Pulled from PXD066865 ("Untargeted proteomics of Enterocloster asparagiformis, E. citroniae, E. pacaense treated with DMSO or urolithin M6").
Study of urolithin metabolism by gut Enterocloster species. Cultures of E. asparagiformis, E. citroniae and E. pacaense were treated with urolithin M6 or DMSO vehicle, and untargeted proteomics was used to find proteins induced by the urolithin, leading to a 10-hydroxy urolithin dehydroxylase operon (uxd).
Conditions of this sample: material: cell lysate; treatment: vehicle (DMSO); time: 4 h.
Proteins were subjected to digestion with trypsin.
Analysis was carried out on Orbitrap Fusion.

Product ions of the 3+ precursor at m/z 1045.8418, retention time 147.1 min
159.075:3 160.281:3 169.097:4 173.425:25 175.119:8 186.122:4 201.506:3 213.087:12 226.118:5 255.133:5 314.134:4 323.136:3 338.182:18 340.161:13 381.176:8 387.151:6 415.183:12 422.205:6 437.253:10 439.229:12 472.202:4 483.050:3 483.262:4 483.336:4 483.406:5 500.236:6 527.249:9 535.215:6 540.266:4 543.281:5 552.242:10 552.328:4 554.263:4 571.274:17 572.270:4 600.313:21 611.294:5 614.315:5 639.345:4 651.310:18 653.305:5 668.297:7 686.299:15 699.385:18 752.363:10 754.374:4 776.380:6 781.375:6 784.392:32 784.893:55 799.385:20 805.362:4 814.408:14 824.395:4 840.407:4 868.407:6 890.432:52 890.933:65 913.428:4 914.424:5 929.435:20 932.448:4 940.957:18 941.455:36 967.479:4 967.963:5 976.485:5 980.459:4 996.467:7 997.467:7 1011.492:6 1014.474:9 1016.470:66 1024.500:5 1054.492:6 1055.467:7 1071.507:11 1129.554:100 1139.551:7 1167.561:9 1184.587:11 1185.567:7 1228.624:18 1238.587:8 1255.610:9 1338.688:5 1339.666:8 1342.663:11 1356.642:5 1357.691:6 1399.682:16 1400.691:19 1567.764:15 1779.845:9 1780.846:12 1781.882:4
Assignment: N(deam)ALDGVDINTGIATPDPAGNVLSDDVYVYR (confidence 95%)
Molecular formula: C136H211N35O50
Precursor mass error: -0.3 ppm
Share of listed intensity explained: 78%
Bond coverage: 24 of 29
Protein: Sugar-binding protein (WMQ36_28055, A0ABV1DFM2)
Protein's organism: Enterocloster hominis
Measured neutral mass: 3134.504 Da
Order taken from the database: N1-D4, P15-D16, P17-A18
Marked peaks:
| m/z | ion |
|---|---|
| 1129.554 | y9 |
| 1016.470 | y8 |
| 890.933 | y16^2+ M+1 |
| 784.893 | y14^2+ M+1 |
| 890.432 | y16^2+ |
| 941.455 | y17^2+ M+1 |
| 784.392 | y14^2+ |
| 600.313 | y4 |
| 799.385 | b8 |
| 929.435 | y7 |
| 1400.691 | y12 M+1 |
| 1228.624 | y10 |
| 699.385 | y5 |
| 338.182 | y2 |
| 940.957 | y17^2+ |
| 571.274 | b6 |
| 1399.682 | y12 |
| 686.299 | b7 |
| 1567.764 | y14 |
| 814.408 | y6 |
| 340.161 | int(PAGN) |
| 439.229 | int(PAGNV) |
| 1780.846 | y16 M+1 |
| 415.183 | b4 |
| 213.087 | int(PD) |
| 1184.587 | b12 |
| 1071.507 | b11 |
| 1342.663 | y11 |
| 552.242 | int(PDPAGN) |
| 437.253 | y3 |
| 1014.474 | b10 |
| 1779.845 | y16 |
| 1167.561 | b12-17 |
| 1255.610 | b13 |
| 381.176 | int(PDPA) |
| 175.119 | y1 |
| 1238.587 | b13-17 |
| 997.467 | b10-18 M+1 |
| 668.297 | b7-18 |
| 996.467 | b10-18 |
| 781.375 | b8-18 |
| 387.151 | int(DGVD) |
| 543.281 | a6 |
| 226.118 | int(PAG) |
| 967.963 | y18-17^2+ |
| 976.485 | y18^2+ |
| 1024.500 | y19-17^2+ |
| 967.479 | y18-18^2+ |
| 314.134 | int(TPD) |
| 472.202 | b5 |
| 932.448 | y17-17^2+ |
| 913.428 | b9 |
| 169.097 | int(PA) |
| 159.075 | a2 |